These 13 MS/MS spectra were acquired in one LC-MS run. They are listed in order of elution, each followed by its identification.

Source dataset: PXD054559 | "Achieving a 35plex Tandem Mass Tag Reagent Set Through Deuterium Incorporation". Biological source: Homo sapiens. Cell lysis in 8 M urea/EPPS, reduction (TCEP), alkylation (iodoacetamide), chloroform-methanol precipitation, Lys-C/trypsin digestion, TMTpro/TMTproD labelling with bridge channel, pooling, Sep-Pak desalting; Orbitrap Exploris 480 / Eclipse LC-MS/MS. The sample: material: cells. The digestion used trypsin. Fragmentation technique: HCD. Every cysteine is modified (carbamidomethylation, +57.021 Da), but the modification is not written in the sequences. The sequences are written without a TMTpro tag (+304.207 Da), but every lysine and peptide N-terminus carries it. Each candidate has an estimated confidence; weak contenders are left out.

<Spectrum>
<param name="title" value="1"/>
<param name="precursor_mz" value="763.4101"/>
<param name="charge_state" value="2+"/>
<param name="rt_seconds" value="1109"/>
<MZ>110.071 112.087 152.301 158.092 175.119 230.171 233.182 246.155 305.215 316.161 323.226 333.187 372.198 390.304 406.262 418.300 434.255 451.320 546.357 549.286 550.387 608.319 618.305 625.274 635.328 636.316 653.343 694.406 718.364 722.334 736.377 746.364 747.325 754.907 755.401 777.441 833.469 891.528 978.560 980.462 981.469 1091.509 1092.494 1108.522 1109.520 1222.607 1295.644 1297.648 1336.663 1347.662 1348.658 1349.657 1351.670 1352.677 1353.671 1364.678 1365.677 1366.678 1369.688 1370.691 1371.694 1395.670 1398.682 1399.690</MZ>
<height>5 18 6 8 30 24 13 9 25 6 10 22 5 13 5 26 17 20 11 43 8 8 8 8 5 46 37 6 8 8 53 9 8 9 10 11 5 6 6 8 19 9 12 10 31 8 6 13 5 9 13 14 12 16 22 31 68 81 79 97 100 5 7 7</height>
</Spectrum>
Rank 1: LQGSSLSSESAR
Confidence: high
Formula: C56[13C]7H109N17[15N]2O24
Precursor mass error: -0.8 ppm
Backbone bonds with an ion: 6 of 11
Protein match: Adenomatous polyposis coli protein (APC, P25054)
Residues: 1337-1348
Marked peaks: y1 (175.119), b1 (418.300), whole tag (305.215), y3 (333.187), imm R-17 (112.087), a1 (390.304), b2 (546.357), b5 (777.441), y11 (1108.522), y2 (246.155), y10 (980.462), y1-17 (158.092), y3-17 (316.161)

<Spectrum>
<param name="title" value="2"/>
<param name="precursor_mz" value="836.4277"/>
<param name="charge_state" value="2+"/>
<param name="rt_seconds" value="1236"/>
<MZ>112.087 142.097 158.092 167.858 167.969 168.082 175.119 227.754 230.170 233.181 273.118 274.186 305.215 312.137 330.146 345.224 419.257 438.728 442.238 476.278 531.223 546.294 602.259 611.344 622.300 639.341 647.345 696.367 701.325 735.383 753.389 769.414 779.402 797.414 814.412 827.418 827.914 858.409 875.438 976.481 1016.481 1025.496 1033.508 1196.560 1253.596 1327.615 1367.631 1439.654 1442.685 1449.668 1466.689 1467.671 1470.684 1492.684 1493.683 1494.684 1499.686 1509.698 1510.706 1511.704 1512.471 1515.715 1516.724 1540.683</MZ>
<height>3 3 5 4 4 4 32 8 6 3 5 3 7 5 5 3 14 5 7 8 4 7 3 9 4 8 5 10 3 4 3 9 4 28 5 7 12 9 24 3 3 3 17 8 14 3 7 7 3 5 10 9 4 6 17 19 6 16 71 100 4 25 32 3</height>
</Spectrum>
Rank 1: NGYGTPMTSNAVR
Confidence: very high
Formula: C64[13C]7H115N19[15N]2O23S
Precursor mass error: +2.2 ppm
Backbone bonds with an ion: 10 of 12
Protein match: Junctional adhesion molecule A (F11R, Q9Y624)
Residues: 216-228
Marked peaks: y1 (175.119), b5 (797.414), y8 (875.438), y10 (1033.508), y12 (1253.596), b1 (419.257), precursor-17^2+ (827.914), b4 (696.367), a5 (769.414), a3 (611.344), y8-17 (858.409), b3 (639.341), y11 (1196.560), b2 (476.278), precursor-18^2+ (827.418), y5 (546.294), y4-17 (442.238), whole tag (305.215), y1-17 (158.092), int(SNA) (273.118), int(TPM) (330.146), int(TPM-18) (312.137), y6 (647.345), int(PMTSN) (531.223), b5-18 (779.402), y2 (274.186), int(PMTSNA) (602.259), y3 (345.224), imm R-17 (112.087), y9 (976.481), b7 (1025.496), y10-17 (1016.481), b10 (1327.615)

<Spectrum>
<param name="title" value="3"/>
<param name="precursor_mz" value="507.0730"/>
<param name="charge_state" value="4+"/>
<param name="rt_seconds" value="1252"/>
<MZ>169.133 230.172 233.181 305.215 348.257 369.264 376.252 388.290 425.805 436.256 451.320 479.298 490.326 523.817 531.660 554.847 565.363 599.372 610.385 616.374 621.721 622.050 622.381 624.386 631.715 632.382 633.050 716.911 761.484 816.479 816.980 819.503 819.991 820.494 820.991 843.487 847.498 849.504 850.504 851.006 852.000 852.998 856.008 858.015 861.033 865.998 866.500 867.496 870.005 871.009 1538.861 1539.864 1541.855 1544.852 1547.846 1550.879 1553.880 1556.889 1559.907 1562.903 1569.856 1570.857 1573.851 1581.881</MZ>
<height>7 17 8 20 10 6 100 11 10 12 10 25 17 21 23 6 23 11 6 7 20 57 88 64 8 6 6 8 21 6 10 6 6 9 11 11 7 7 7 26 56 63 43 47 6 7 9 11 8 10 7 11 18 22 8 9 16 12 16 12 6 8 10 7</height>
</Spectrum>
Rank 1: KLEERPVNK
Confidence: very high
Formula: C72[13C]21H160N18[15N]6O24
Precursor mass error: +3.2 ppm
Backbone bonds with an ion: 7 of 8
Protein match: Nucleosome-remodeling factor subunit BPTF (BPTF, Q12830)
Residues: 1492-1500
Marked peaks: b5-17^2+ (624.386), y2 (565.363), y6^2+ (523.817), y4 (761.484), whole tag (305.215), b3^2+ (490.326), b2^2+ (425.805), y1 (451.320), b1^2+ (369.264), b4^2+ (554.847)

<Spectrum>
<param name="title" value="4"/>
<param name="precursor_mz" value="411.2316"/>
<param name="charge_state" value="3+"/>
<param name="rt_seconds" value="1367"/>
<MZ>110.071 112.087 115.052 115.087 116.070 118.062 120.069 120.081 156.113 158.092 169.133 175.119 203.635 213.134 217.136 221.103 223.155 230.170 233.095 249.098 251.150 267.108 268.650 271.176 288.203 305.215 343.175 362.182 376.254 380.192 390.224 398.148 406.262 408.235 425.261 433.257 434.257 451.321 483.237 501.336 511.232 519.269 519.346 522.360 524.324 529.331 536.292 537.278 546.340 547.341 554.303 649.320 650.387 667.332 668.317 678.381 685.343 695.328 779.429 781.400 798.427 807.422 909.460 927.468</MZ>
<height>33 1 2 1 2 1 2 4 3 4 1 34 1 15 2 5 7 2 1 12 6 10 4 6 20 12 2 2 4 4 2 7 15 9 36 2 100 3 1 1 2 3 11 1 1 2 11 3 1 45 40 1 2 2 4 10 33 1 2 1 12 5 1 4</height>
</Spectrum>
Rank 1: EIMEHIR
Confidence: very high
Formula: C47[13C]7H91N13[15N]2O15S
Precursor mass error: +1.2 ppm
Backbone bonds with an ion: 6 of 6
Protein match: Small ribosomal subunit protein mS25 (MRPS25, P82663)
Residues: 97-103
Marked peaks: b1 (434.257), b2 (547.341), y4 (554.303), y3 (425.261), y1 (175.119), imm H (110.071), y5 (685.343), y2 (288.203), a1 (406.262), y3^2+ (213.134), y6 (798.427), int(EH-18) (249.098), whole tag (305.215), y4-18 (536.292), a2 (519.346), int(EH) (267.108), b3 (678.381), y3-17 (408.235), int(HI-28) (223.155), int(MEH) (398.148), int(HI) (251.150), y2-17 (271.176), b4 (807.422), y4-18^2+ (268.650), int(EHI) (380.192), y1-17 (158.092), y5-17 (668.317), y4-17 (537.278), y5-18 (667.332), int(EHI-18) (362.182), a3 (650.387), y5^2+ (343.175), int(IMEH) (511.232), b2-18 (529.331), a4 (779.429), imm R-17 (112.087), y6-17 (781.400)

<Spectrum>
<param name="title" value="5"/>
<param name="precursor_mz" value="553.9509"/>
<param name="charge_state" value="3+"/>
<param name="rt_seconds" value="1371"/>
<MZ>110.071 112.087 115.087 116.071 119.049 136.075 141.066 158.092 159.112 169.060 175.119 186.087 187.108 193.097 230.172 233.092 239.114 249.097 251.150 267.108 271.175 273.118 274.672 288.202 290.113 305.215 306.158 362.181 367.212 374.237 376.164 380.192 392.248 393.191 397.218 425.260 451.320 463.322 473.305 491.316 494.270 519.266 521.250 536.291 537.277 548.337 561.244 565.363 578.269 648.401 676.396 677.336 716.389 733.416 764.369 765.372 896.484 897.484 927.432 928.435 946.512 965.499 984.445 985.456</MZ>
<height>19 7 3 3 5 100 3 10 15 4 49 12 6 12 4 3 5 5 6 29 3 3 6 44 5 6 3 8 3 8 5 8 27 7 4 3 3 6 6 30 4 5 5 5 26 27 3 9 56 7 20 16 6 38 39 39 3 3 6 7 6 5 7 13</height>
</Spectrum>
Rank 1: SVGQGYSVGQSMR
Confidence: very high
Formula: C63[13C]7H115N19[15N]2O23S
Precursor mass error: -3.7 ppm
Backbone bonds with an ion: 12 of 12
Protein match: Activity-dependent neuroprotector homeobox protein (ADNP, Q9H2P0)
Residues: 336-348
Marked peaks: imm Y (136.075), y5 (578.269), y1 (175.119), y7 (764.369), b5 (733.416), b2 (491.316), b1 (392.248), b3 (548.337), b4 (676.396), y6 (677.336), int(SV-28) (159.112), int(GQ) (186.087), y1-17 (158.092), a4 (648.401), y3 (393.191), imm R-17 (112.087), y9 (984.445), b5-17 (716.389), int(SV) (187.108), b2-18 (473.305), y8 (927.432), a2 (463.322), whole tag (305.215), y4 (521.250), b7-18 (965.499), y3-17 (376.164), y5-17 (561.244), int(GQS) (273.118), b6 iso1 (897.484), b6 (896.484), y2 (306.158)

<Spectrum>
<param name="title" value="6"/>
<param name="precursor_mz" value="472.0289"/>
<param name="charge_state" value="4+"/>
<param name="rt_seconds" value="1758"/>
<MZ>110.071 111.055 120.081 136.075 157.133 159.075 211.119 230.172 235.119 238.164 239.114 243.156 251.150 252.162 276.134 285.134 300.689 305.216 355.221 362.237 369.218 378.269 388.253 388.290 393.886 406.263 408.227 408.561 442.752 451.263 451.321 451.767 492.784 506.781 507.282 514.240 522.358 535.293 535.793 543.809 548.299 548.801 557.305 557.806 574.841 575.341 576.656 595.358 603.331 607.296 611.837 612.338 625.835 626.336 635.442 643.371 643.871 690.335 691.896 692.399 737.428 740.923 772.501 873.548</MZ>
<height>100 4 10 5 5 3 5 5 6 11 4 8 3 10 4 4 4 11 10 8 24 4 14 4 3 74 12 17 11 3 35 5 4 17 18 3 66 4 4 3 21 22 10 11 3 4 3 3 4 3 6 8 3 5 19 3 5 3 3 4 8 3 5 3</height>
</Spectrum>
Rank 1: TPPHFQTHLAK
Confidence: very high
Formula: C75[13C]14H139N19[15N]4O21
Precursor mass error: -0.1 ppm
Backbone bonds with an ion: 10 of 10
Protein match: Kinesin-like protein KIF15 (KIF15, Q9NS87)
Residues: 1144-1154
Marked peaks: imm H (110.071), b1 (406.263), y2 (522.358), y1 (451.321), b4^2+ (369.218), b7-18^2+ iso1 (548.801), b7-18^2+ (548.299), y3 (635.442), b6^2+ iso1 (507.282), b6^2+ (506.781), whole tag (305.216), b7^2+ iso1 (557.806), b5^2+ (442.752), b7^2+ (557.305), imm F (120.081), b4 (737.428), int(PH) (235.119), int(TH-28) (211.119), y4 (772.501), b8^2+ iso1 (626.336), a1 (378.269), int(FQ) (276.134), int(TH) (239.114), int(HF) (285.134), y9^2+ iso1 (692.399), b8^2+ (625.835), y5 (873.548), int(HFQT) (514.240), y7^2+ (574.841), y8^2+ (643.371), y9^2+ (691.896), int(HL) (251.150), int(PPHFQ) (607.296)

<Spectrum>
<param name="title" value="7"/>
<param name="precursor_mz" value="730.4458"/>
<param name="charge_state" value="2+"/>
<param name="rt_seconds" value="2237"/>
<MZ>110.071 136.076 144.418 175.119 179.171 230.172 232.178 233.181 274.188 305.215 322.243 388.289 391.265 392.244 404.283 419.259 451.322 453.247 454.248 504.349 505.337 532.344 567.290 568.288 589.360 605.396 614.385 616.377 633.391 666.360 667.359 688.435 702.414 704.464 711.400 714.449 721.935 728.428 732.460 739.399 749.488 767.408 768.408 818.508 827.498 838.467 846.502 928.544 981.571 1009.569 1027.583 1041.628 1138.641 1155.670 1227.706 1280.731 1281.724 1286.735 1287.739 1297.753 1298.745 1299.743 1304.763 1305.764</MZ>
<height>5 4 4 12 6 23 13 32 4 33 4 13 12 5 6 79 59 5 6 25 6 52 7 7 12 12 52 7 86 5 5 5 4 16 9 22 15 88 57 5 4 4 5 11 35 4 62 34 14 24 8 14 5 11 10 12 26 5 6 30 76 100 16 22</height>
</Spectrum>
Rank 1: NLTVNYK
Confidence: very high
Formula: C54[13C]14H112N12[15N]4O18
Precursor mass error: +5.4 ppm
Backbone bonds with an ion: 6 of 6
Protein match: Sulfide:quinone oxidoreductase, mitochondrial (SQOR, Q9Y6N5)
Residues: 254-260
Marked peaks: y3 (728.428), b3 (633.391), b1 (419.259), b5 (846.502), y1 (451.322), b4 (732.460), b2 (532.344), y2 (614.385), y4 (827.498), y5 (928.544), whole tag (305.215), a2 (504.349), b6 (1009.569), b4-18 (714.449), a4 (704.464), precursor-17^2+ (721.935), y6 (1041.628), a6 (981.571), a3 (605.396), a1 (391.265), a5 (818.508), y3-17 (711.400), imm Y (136.076)

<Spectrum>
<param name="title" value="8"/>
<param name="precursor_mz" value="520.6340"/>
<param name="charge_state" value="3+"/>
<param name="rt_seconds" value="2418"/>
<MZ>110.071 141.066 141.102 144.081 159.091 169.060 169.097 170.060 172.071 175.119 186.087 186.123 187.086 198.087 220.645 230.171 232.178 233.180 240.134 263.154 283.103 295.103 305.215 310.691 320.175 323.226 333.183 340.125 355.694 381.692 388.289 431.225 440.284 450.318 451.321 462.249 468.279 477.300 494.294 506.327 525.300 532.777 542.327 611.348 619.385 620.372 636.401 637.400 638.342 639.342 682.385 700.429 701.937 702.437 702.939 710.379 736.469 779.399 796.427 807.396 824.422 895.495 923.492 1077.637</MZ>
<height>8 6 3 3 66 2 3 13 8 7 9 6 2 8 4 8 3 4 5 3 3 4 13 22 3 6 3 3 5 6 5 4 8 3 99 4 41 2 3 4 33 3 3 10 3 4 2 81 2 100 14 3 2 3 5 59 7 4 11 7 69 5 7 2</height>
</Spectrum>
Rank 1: YGNANVWK
Confidence: very high
Formula: C60[13C]14H112N14[15N]4O18
Precursor mass error: +3.1 ppm
Backbone bonds with an ion: 7 of 7
Marked peaks: b3 (639.342), y1 (451.321), y2 (637.400), b5 (824.422), imm W (159.091), b4 (710.379), b1 (468.279), b2 (525.300), y2-17^2+ (310.691), a4 (682.385), whole tag (305.215), a5 (796.427), a3 (611.348), int(NA) (186.087), int(GN) (172.071), a1 (440.284), b6 (923.492), b5-17 (807.396), y3 (736.469), a6 (895.495), y2-17 (620.372), y2-18 (619.385)

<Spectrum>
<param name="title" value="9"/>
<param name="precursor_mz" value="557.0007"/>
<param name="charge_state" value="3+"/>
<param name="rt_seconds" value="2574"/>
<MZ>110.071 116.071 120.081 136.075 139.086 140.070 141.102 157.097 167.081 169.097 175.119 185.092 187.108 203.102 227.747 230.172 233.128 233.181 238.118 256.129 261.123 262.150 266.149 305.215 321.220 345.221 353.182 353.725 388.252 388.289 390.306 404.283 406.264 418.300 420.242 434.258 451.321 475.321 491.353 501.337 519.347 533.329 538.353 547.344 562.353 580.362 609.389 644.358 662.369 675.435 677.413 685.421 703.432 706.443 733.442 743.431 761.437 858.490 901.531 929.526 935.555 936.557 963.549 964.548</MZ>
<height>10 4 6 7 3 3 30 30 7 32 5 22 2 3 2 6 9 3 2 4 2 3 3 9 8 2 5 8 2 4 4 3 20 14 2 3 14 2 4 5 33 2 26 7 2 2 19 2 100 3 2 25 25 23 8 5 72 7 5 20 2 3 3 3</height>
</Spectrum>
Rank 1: TIPSPYPASK
Confidence: very high
Formula: C65[13C]14H127N13[15N]4O21
Precursor mass error: +3.5 ppm
Backbone bonds with an ion: 7 of 9
Protein match: DDB1- and CUL4-associated factor 4 (DCAF4, Q8WV16)
Residues: 451-460
Marked peaks: b2 (519.347), y2 (538.353), b4-18 (685.421), b4 (703.432), y4 (706.443), b1 (406.264), y3 (609.389), y1 (451.321), whole tag (305.215), y4^2+ (353.725), imm Y (136.075), b2-18 (501.337), int(PAS) (256.129), a2 (491.353), b6 iso1 (964.548), a4 (675.435), b6 (963.549), int(PAS-18) (238.118), a6 (935.555)

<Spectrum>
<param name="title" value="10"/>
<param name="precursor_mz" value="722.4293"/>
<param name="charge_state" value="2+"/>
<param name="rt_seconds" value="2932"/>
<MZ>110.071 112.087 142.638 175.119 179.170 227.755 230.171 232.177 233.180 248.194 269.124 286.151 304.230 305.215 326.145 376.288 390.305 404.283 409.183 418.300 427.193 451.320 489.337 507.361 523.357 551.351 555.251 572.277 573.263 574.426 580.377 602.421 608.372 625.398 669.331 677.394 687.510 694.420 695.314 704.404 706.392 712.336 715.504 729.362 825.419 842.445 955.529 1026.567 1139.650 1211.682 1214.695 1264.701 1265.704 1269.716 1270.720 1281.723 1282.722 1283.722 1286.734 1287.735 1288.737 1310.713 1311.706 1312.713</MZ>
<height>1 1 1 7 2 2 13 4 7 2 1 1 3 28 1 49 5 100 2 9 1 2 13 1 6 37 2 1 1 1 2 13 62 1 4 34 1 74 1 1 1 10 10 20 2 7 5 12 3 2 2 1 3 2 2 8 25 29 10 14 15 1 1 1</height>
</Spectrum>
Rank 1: LAIIPGGGGTQR
Confidence: high
Formula: C57[13C]7H111N17[15N]2O18
Precursor mass error: -6.2 ppm
Backbone bonds with an ion: 5 of 11
Protein match: Methylglutaconyl-CoA hydratase, mitochondrial (AUH, Q13825)
Residues: 212-223
Marked peaks: whole tag (305.215), y8 (729.362), b2 (489.337), b3 (602.421), y11 (1026.567), y8-17 (712.336), b4 (715.504), b1 (418.300), y1 (175.119), y9 (842.445), y10 (955.529), a1 (390.305), y9-17 (825.419), a3 (574.426), imm R-17 (112.087), y2-17 (286.151), a4 (687.510)

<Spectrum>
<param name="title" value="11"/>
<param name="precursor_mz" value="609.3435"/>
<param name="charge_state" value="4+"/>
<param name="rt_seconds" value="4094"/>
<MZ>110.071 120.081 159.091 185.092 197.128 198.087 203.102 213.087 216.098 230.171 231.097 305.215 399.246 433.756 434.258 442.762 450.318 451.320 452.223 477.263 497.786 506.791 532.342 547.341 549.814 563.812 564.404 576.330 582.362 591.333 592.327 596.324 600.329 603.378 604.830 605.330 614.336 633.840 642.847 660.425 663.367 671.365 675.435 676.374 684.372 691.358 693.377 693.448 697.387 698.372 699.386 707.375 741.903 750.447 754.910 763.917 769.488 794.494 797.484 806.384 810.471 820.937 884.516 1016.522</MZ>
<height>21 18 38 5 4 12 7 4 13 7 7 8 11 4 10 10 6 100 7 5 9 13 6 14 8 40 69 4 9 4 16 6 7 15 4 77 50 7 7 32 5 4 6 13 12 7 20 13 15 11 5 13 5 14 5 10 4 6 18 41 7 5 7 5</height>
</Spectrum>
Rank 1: ELLHSQNTWLNTELK
Confidence: very high
Formula: C97[13C]14H178N24[15N]4O32
Precursor mass error: -2.6 ppm
Backbone bonds with an ion: 14 of 14
Protein match: Nucleoprotein TPR (TPR, P12270)
Residues: 188-202
Marked peaks: y1 (451.320), b8-18^2+ (605.330), y2 (564.404), b8^2+ (614.336), b7^2+ (563.812), imm W (159.091), b3 (660.425), imm H (110.071), b4 (797.484), b2 (547.341), int(SQ) (216.098), b9^2+ (707.375), y3 (693.448), b6^2+ (506.791), int(SQ-18) (198.087), b4^2+ (399.246), b9-18^2+ (698.372), b10^2+ (763.917), b5^2+ (442.762), b1 (434.258), b6-18^2+ (497.786), whole tag (305.215), int(TE-28) (203.102), b5 (884.516), int(TE) (231.097), y4 (794.494), y3-18 (675.435), b11^2+ (820.937), b10-18^2+ (754.910), b5-18^2+ (433.756), int(TE-18) (213.087), a4 (769.488)

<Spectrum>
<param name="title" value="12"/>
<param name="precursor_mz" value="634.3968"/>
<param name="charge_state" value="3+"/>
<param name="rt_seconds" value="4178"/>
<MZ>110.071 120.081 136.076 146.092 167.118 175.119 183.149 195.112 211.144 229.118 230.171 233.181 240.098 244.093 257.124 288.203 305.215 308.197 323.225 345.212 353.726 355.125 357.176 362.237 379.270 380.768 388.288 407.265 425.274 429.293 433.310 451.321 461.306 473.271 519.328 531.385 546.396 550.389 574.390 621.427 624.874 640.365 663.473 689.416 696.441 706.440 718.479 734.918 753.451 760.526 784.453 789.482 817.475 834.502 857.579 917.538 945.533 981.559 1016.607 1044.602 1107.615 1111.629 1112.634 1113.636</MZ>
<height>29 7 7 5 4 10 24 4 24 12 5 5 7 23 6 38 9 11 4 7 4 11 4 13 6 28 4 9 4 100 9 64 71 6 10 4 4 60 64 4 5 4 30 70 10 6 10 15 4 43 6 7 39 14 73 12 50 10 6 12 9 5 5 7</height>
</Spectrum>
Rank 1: GVLDQQVPPLVK
Confidence: very high
Formula: C75[13C]14H151N17[15N]4O23
Precursor mass error: +2.3 ppm
Backbone bonds with an ion: 11 of 11
Protein match: Hereditary hemochromatosis protein (HFE, Q30201)
Residues: 200-211
Marked peaks: y5^2+ (429.293), y5 (857.579), b2 (461.306), b4 (689.416), b3 (574.390), y1 (451.321), y2 (550.389), b6 (945.533), y4 (760.526), b5 (817.475), y3 (663.473), y4^2+ (380.768), int(PL) (211.144), int(PL-28) (183.149), int(DQ) (244.093), b1 (362.237), int(LD) (229.118), a6 (917.538), b7 (1044.602), int(PPL) (308.197), int(VPPL) (407.265), a2 (433.310), whole tag (305.215), a5 (789.482), int(QQ) (257.124), a7 (1016.607), int(PP) (195.112), a3 (546.396), int(LDQ) (357.176), int(PP-28) (167.118)

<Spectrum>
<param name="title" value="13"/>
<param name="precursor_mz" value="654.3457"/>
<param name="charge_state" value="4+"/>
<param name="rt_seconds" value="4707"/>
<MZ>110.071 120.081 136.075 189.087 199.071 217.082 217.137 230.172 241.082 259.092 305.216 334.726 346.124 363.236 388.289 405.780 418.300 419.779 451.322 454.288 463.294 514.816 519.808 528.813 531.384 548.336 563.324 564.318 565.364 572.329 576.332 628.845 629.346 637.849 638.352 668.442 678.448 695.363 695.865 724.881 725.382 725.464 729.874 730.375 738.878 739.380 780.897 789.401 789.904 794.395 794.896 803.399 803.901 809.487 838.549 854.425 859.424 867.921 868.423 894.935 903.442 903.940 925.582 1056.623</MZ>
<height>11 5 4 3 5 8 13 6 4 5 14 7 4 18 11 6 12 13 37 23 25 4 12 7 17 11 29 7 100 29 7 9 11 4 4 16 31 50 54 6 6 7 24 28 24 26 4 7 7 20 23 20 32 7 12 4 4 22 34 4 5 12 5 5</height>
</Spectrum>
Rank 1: LIHGLSMSMDSEEAMINK
Confidence: very high
Formula: C99[13C]14H190N24[15N]4O35S3
Precursor mass error: +2.9 ppm
Backbone bonds with an ion: 17 of 17
Protein match: Cullin-2 (CUL2, Q13617)
Residues: 443-460
Marked peaks: y2 (565.364), b10^2+ iso1 (695.865), b10^2+ (695.363), y1 (451.322), b13^2+ iso1 (868.423), b12^2+ iso1 (803.901), y3 (678.448), b8-18^2+ (563.324), b8^2+ (572.329), b11-18^2+ iso1 (730.375), b11^2+ iso1 (739.380), b6^2+ (463.294), b11^2+ (738.878), b11-18^2+ (729.874), b6-18^2+ (454.288), b12-18^2+ iso1 (794.896), b13^2+ (867.921), b12^2+ (803.399), b12-18^2+ (794.395), b4^2+ (363.236), b2 (531.384), b3 (668.442), whole tag (305.216), b5^2+ (419.779), b1 (418.300), b5 (838.549), b7-18^2+ (519.808), imm H (110.071), y2-17 (548.336), b9-18^2+ iso1 (629.346), b9-18^2+ (628.845), int(SE) (217.082), y4 (809.487), b7^2+ (528.813), b4 (725.464), b3^2+ (334.726), int(SE-18) (199.071), b6 (925.582), b7 (1056.623), b14^2+ (903.442), int(EE) (259.092), int(EE-18) (241.082), b9^2+ iso1 (638.352), int(SEE) (346.124), b9^2+ (637.849), int(SE-28) (189.087)